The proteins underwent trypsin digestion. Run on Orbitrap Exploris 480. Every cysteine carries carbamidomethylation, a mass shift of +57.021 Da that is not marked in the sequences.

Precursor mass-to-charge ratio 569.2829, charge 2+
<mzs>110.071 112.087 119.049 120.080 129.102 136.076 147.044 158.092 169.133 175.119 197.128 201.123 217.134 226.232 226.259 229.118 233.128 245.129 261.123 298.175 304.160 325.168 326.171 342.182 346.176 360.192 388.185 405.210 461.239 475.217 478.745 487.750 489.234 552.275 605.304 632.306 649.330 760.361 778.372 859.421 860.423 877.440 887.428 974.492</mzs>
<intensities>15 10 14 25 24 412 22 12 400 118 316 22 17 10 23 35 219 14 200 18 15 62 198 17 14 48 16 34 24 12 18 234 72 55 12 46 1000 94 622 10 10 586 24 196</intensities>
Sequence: YPVEPFTER
Certainty: 0.99
Chemical formula: C53H76N12O16
Calculated monoisotopic mass: 1136.5502 Da
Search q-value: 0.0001
Residues the ladder does not order: none
Ions assigned:
  175.119 y1
  304.160 y2
  405.210 y3
  552.275 y4
  649.330 y5
  325.168 y5^2+
  778.372 y6
  877.440 y7
  974.492 y8
  487.750 y8^2+
  261.123 b2
  360.192 b3
  489.234 b4
  158.092 y1-NH3
  388.185 y3-NH3
  632.306 y5-NH3
  760.361 y6-H2O
  859.421 y7-H2O
  478.745 y8-H2O^2+
  342.182 b3-H2O
  233.128 a2
  461.239 a4
  169.133 internal PV-CO
  197.128 internal PV
  201.123 internal VE-CO
  217.134 internal PF-CO
  229.118 internal VE
  245.129 internal PF
  326.171 internal PVE
  346.176 internal PFT
  475.217 internal EPFT
  112.087 imm R-NH3
  120.080 imm F
  136.076 imm Y
  860.423 y7-H2O M+1